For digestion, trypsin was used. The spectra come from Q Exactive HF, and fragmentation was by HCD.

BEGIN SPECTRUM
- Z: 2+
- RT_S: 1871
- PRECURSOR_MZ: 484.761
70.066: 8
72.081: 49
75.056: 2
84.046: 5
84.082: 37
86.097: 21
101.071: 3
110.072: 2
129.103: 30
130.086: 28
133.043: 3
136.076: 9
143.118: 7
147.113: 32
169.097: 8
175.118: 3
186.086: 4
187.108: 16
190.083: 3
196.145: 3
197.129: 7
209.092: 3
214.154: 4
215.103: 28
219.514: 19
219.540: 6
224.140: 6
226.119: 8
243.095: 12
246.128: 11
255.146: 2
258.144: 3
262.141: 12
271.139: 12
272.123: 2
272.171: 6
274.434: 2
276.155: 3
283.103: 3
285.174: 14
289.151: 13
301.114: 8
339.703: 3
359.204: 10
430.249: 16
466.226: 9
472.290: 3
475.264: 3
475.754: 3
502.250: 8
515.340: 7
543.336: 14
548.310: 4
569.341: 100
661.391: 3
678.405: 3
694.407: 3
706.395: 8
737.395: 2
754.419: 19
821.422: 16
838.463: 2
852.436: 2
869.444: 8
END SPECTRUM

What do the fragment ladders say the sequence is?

The precursor at m/z 484.761 with charge 2+ has a neutral mass of 967.507 Da.

With water plus a proton (19.018) as the starting point, the y ladder from the C-terminus reads:
y1 175.118: +156.100 = R
y2 272.171: +97.053 = P
y3 359.204: +87.033 = S
y4 472.290: +113.086 = L/I
y5 569.341: +97.051 = P
y7 754.419: +185.078 = possibly A + N, or G + Q (order not shown)
y8 869.444: +115.025 = D
Delta (MH+ - last y): 99.07 = V

Start at 1.007 (a proton) and follow the b series from the N-terminus:
b2 215.103: +214.096 = possibly D + V (order not shown)
b3 272.123: +57.020 = G

b 272.123 plus y 569.341 differs from the neutral mass plus two protons by 128.06 = Q

The peptide comes out as VDGQPLSPR, calculated mass 967.509 Da. Telling L from I takes more than these masses.

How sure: 99%
Labelled peaks: 569.341: y5+ | 72.081: imm(V) | 215.103: b2+ | 86.097: imm(L/I) | 754.419: y7+ | 187.108: a2+ | 285.174: y5++ | 359.204: y3+ | 869.444: y8+ | 301.114: internal DGQ | 226.119: internal QP | 70.066: imm(P) | 272.171: y2+ | 84.046: imm(Q-NH3) | 186.086: internal GQ | 472.290: y4+ | 101.071: imm(Q) | 475.754: prec-H2O++ | 175.118: y1+ | 737.395: y7-NH3+ | 272.123: b3+ | 255.146: y2-NH3+